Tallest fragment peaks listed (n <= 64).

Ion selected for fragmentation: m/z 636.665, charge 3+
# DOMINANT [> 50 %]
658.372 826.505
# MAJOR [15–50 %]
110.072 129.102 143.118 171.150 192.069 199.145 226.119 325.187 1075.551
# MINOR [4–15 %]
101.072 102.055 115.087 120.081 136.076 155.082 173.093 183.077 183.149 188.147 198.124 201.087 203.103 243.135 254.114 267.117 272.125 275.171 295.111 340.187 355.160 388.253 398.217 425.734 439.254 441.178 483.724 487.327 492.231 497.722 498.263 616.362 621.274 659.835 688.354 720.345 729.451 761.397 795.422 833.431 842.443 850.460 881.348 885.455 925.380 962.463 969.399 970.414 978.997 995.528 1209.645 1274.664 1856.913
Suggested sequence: no reliable match

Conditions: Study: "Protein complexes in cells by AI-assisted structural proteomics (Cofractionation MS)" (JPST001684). The sample was sourced from Bacillus subtilis subsp. subtilis str. 168. Conditions of this sample: strain: 168. Peptides were produced with trypsin as the protease. Tandem mass spectra were obtained on Q Exactive.